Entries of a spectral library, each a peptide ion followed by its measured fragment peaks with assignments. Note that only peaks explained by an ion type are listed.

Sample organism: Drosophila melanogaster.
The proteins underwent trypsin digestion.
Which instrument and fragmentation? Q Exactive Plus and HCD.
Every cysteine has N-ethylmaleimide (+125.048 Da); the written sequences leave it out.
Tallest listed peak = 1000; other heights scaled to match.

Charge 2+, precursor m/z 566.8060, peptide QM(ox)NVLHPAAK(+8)
1. 84.045   73 [imm Q-NH3]
2. 86.097   41 [imm L/I]
3. 101.072   77 [a1]
4. 110.072   103 [imm H]
5. 137.117   156 [y1-H2O]
6. 155.127   150 [y1]
7. 169.097   48 [internal-PA]
8. 212.103   58 [b2-CH4SO]
9. 226.164   169 [y2]
10. 235.119   48 [internal-HP]
11. 240.134   69 [internal-PAA]
12. 259.075   102 [b2-NH3]
13. 276.102   92 [b2]
14. 297.201   58 [y3]
15. 361.177   46 [b6-H2O 2+]
16. 373.118   202 [b3-NH3]
17. 394.254   849 [y4]
18. 445.222   116 [b8-H2O 2+]
19. 464.263   47 [internal-NVLH]
20. 471.202   40 [b4-H2O]
21. 472.186   162 [b4-NH3]
22. 480.740   103 [b9-H2O 2+]
23. 531.313   234 [y5]
24. 534.807   52 [prec-CH4SO 2+]
25. 557.800   1000 [prec-H2O 2+]
26. 584.286   43 [b5-H2O]
27. 644.397   318 [y6]
28. 721.345   126 [b6-H2O]
29. 722.332   125 [b6-NH3]
30. 739.356   48 [b6]
31. 743.467   83 [y7]
32. 857.508   186 [y8]
33. 961.459   42 [b9-NH3]
Confidence: 99%

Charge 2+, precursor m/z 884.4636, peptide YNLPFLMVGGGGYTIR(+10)
1. 136.076   286 [imm Y]
2. 183.149   28 [internal-LP-CO]
3. 185.128   108 [y1]
4. 200.140   31 [internal-NL-CO]
5. 211.144   38 [internal-LP]
6. 215.139   33 [internal-TI]
7. 217.134   99 [internal-PF-CO]
8. 228.135   43 [internal-NL]
9. 245.129   195 [internal-PF]
10. 250.119   54 [a2]
11. 261.087   100 [b2-NH3]
12. 278.114   1000 [b2]
13. 298.212   36 [y2]
14. 358.213   255 [internal-LPF]
15. 391.198   145 [b3]
16. 399.260   39 [y3]
17. 471.297   27 [internal-LPFL]
18. 489.253   127 [internal-PFLM]
19. 588.322   89 [internal-PFLMV]
20. 618.293   45 [b5-NH3]
21. 619.345   27 [y5]
22. 635.319   47 [b5]
23. 676.366   61 [y6]
24. 689.366   247 [y13 2+]
25. 720.410   33 [a6]
26. 731.376   28 [b6-NH3]
27. 733.388   147 [y7]
28. 745.908   113 [y14 2+]
29. 748.404   73 [b6]
30. 790.409   757 [y8]
31. 862.418   27 [b7-NH3]
32. 879.442   49 [b7]
33. 889.477   454 [y9]
34. 978.516   37 [b8]
35. 1020.518   484 [y10]
36. 1133.602   196 [y11]
37. 1280.672   104 [y12]
38. 1377.724   718 [y13]
39. 1490.810   41 [y14]
Confidence: 99%

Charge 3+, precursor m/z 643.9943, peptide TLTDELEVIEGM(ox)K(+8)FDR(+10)
1. 185.127   64 [y1]
2. 187.144   1000 [a2]
3. 215.139   272 [b2]
4. 217.082   60 [internal-TD]
5. 243.134   39 [internal-EL]
6. 245.077   25 [internal-DE]
7. 316.187   26 [b3]
8. 328.114   20 [internal-TDE-H2O]
9. 346.125   111 [internal-TDE]
10. 358.161   25 [internal-DEL]
11. 394.198   17 [y6 2+]
12. 413.203   20 [b4-H2O]
13. 447.223   35 [y3]
14. 458.719   23 [y7 2+]
15. 459.208   49 [internal-LTDE]
16. 487.203   32 [internal-DELE]
17. 515.262   36 [y8 2+]
18. 564.795   50 [y9 2+]
19. 583.335   21 [y4]
20. 597.320   20 [y10-CH4SO 2+]
21. 629.317   82 [y10 2+]
22. 637.988   104 [prec-H2O 3+]
23. 653.861   29 [y11-CH4SO 2+]
24. 685.859   100 [y11 2+]
25. 718.381   26 [y12-CH4SO 2+]
26. 723.390   41 [y6-CH4SO]
27. 750.380   103 [y12 2+]
28. 775.894   40 [y13-CH4SO 2+]
29. 787.389   111 [y6]
30. 807.894   132 [y13 2+]
31. 826.418   186 [y14-CH4SO 2+]
32. 849.411   61 [y14-H2O 2+]
33. 852.433   44 [y7-CH4SO]
34. 858.418   647 [y14 2+]
35. 883.443   20 [b8-H2O]
36. 914.960   19 [y15 2+]
37. 916.431   135 [y7]
38. 965.518   48 [y8-CH4SO]
39. 1029.516   151 [y8]
40. 1064.586   33 [y9-CH4SO]
41. 1128.585   84 [y9]
42. 1193.628   20 [y10-CH4SO]
43. 1257.627   58 [y10]
Confidence: 99%

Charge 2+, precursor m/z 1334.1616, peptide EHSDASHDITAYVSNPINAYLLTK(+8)
1. 256.175   73 [y2]
2. 267.109   66 [b2]
3. 369.259   135 [y3]
4. 469.169   77 [b4]
5. 482.343   176 [y4]
6. 540.205   88 [b5]
7. 627.238   100 [b6]
8. 645.406   173 [y5]
9. 672.371   64 [internal-PINAYL]
10. 716.442   100 [y6]
11. 764.297   92 [b7]
12. 830.485   153 [y7]
13. 879.322   205 [b8]
14. 974.397   77 [b9-H2O]
15. 976.444   59 [b18 2+]
16. 992.409   268 [b9]
17. 1002.959   65 [b19-H2O 2+]
18. 1011.963   155 [b19 2+]
19. 1040.623   427 [y9]
20. 1075.446   94 [b10-H2O]
21. 1100.081   84 [y20 2+]
22. 1146.481   83 [b11-H2O]
23. 1150.036   152 [b21 2+]
24. 1154.670   92 [y10]
25. 1164.497   133 [b11]
26. 1201.104   124 [y22 2+]
27. 1206.580   205 [b22 2+]
28. 1241.698   400 [y11]
29. 1248.096   71 [b23-H2O 2+]
30. 1257.104   61 [b23 2+]
31. 1325.156   1000 [prec-H2O 2+]
32. 1327.554   274 [b12]
33. 1340.770   233 [y12]
34. 1426.622   277 [b13]
35. 1503.833   256 [y13]
36. 1574.863   108 [y14]
37. 1609.695   122 [b15-H2O]
38. 1627.701   274 [b15]
39. 1675.915   270 [y15]
40. 1789.006   122 [y16]
41. 1904.043   92 [y17]
42. 2041.089   117 [y18]
43. 2128.129   94 [y19]
44. 2185.977   70 [b20]
Confidence: 99%